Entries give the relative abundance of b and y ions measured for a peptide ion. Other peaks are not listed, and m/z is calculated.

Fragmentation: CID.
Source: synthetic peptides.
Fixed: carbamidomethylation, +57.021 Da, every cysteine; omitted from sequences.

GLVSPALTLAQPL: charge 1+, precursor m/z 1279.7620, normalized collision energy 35
638.387 4 (b7)
642.382 1 (y6)
739.435 5 (b8)
852.519 14 (b9)
923.556 27 (y9)
1010.588 2 (y10)
1051.615 100 (b11)
1148.667 9 (b12)

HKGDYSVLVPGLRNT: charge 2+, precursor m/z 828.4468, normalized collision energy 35
266.161 5 (b2)
438.210 6 (b4)
560.315 2 (y5)
601.273 5 (b5)
609.846 1 (y11^2+)
657.368 100 (y6)
688.305 4 (b6)
695.870 2 (y13^2+)
711.896 9 (b13^2+)
756.436 20 (y7)
759.917 22 (y14^2+)
768.918 14 (b14^2+)
787.373 11 (b7)
869.520 16 (y8)
900.457 13 (b8)
968.589 6 (y9)
999.526 72 (b9)
1055.621 11 (y10)
1096.579 1 (b10)
1218.684 20 (y11)
1266.684 1 (b12)
1333.711 4 (y12)
1390.733 42 (y13)
1422.785 1 (b13)
1518.828 1 (y14)

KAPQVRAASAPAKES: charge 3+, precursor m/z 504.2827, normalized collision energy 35
200.139 7 (b2)
217.616 13 (y4^2+)
235.092 4 (y2)
266.142 1 (y5^2+)
297.192 6 (b3)
340.714 1 (b6^2+)
363.187 4 (y3)
411.751 4 (b8^2+)
434.225 2 (y4)
455.267 4 (b9^2+)
490.785 7 (b10^2+)
531.277 13 (y5)
539.312 11 (b11^2+)
543.799 2 (y11^2+)
574.830 33 (b12^2+)
602.314 1 (y6)
607.828 4 (y12^2+)
638.878 32 (b13^2+)
656.354 100 (y13^2+)
689.346 6 (y7)
691.873 48 (y14^2+)
980.564 4 (b10)
1077.616 2 (b11)

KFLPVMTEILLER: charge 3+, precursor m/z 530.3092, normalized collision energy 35
175.119 10 (y1)
243.657 2 (b4^2+)
265.668 6 (y4^2+)
304.162 41 (y2)
322.211 8 (y5^2+)
358.712 2 (b6^2+)
386.732 3 (y6^2+)
389.255 28 (b3)
409.236 7 (b7^2+)
417.246 89 (y3)
437.256 18 (y7^2+)
473.757 27 (b8^2+)
486.307 2 (b4)
502.776 10 (y8^2+)
530.330 3 (y4)
585.376 16 (b5)
586.841 100 (b10^2+)
600.836 13 (y10^2+)
643.414 96 (y5)
707.904 20 (b12^2+)
716.416 15 (b6)
730.913 2 (y12^2+)
772.456 7 (y6)
817.464 5 (b7)
873.504 5 (y7)
946.507 14 (b8)
1059.591 7 (b9)
1172.675 2 (b10)